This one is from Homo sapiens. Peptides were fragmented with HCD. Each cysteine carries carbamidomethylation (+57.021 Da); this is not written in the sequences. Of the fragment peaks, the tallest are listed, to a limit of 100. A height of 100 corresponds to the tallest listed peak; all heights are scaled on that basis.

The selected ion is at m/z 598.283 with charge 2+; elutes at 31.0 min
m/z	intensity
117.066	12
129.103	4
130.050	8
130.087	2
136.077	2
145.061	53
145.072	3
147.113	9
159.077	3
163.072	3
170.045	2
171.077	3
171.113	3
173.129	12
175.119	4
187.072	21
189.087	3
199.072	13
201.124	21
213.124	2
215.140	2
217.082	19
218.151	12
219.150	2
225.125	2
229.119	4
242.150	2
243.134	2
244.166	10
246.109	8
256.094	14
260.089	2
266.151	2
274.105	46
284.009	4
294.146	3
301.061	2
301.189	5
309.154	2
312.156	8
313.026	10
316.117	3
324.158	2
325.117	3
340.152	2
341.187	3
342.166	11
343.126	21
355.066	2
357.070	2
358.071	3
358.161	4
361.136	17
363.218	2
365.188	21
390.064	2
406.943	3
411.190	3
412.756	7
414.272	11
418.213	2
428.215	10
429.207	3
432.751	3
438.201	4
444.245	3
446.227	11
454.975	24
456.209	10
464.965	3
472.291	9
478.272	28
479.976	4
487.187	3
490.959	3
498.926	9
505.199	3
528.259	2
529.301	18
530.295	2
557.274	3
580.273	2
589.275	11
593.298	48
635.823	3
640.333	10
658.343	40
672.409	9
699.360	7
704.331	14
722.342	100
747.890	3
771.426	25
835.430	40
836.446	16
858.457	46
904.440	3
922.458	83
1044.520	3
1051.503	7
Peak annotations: 147.113 [y_1 +K], 218.151 [y_2 +A], 365.188 [y_3 +M[+15.9949]], 478.272 [y_4 +L], 593.298 [y_5 +D], 722.342 [y_6 +E], 835.430 [y_7 +L], 418.213 [y_7++], 922.458 [y_8 +S], 1051.503 [y_9 +E], 145.061 [b_2 +SG], 274.105 [b_3 +E], 361.136 [b_4 +S], 129.103 [y_1-H2O], 130.087 [y_1-NH3], 201.124 [y_2-NH3], 301.189 [y_3-CH4SO], 414.272 [y_4-CH4SO], 529.301 [y_5-CH4SO], 658.343 [y_6-CH4SO], 704.331 [y_6-H2O], 771.426 [y_7-CH4SO], 858.457 [y_8-CH4SO], 904.440 [y_8-H2O], 1044.520 [y_10-CH4SO], 256.094 [b_3-H2O], 343.126 [b_4-H2O], 456.209 [b_5-H2O], 117.066 [a_2], 246.109 [a_3], 589.275 [precursor-H2O++], 159.077 [int GE-CO], 187.072 [int GE], 189.087 [int ES-CO], 199.072 [int ES-H2O], 215.140 [int LE-CO], 217.082 [int ES], 225.125 [int LE-H2O], 229.119 [int DL], 243.134 [int LE], 340.152 [int LED-H2O], 358.161 [int LED], 505.199 [int EDLM[+15.9949]]
Putative IDs:
1. SGESLEDLM[+15.9949]AK, firm, 99%
Mods: oxidation on M9 | Bond coverage: 9 of 10 | From protein: Ubiquitin-like modifier-activating enzyme 5 (UBA5, Q9GZZ9) | Position in protein: 390-400 | Taxon: Homo sapiens | Observed mass: 1194.551 Da